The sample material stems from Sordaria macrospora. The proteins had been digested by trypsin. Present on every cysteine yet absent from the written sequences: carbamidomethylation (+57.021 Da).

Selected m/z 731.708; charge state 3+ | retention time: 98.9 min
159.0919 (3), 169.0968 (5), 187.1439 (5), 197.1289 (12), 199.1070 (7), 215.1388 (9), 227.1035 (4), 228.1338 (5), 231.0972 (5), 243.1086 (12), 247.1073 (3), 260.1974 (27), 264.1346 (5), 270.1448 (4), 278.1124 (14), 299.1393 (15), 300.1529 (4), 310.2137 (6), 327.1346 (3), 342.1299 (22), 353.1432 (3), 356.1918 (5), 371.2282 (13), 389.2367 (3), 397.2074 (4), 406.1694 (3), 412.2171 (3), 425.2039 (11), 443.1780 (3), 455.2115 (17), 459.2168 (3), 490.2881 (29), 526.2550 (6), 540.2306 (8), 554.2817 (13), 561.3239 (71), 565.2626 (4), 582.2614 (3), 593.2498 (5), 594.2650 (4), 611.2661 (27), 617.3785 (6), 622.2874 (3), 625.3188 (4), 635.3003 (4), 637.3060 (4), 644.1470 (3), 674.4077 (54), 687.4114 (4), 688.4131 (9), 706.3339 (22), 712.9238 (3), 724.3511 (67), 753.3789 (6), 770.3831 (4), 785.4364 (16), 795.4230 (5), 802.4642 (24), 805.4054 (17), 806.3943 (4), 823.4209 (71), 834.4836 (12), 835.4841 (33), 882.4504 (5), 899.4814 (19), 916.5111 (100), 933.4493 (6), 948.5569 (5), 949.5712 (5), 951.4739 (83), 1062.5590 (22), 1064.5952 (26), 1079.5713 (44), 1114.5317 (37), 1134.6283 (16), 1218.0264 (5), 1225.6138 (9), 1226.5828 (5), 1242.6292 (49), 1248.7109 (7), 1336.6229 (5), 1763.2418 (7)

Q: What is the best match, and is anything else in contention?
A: APTPEDLVQYYNQLATELK
Confidence: high
Runners-up: nothing close

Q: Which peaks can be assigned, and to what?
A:
169.0968	b2
199.1070	PT internal
227.1035	PE internal
228.1338	VQ internal
231.0972	TE internal
243.1086	NQ internal
260.1974	y2
270.1448	b3
278.1124	YN internal
299.1393	YY-CO internal
327.1346	YY internal
342.1299	PED internal
356.1918	NQL internal
371.2282	y3-H2O
389.2367	y3
406.1694	YNQ internal
425.2039	PTPE internal
443.1780	TPED internal
455.2115	PEDL internal
490.2881	y4
540.2306	PTPED internal
554.2817	PEDLV internal
561.3239	y5
593.2498	b6-H2O
611.2661	b6
674.4077	y6
706.3339	b7-H2O
724.3511	b7
785.4364	y7-NH3
795.4230	a8
802.4642	y7
805.4054	b8-H2O
823.4209	b8
899.4814	y8-NH3
916.5111	y8
951.4739	b9
1062.5590	y9-NH3
1079.5713	y9
1114.5317	b10
1225.6138	y10-NH3
1242.6292	y10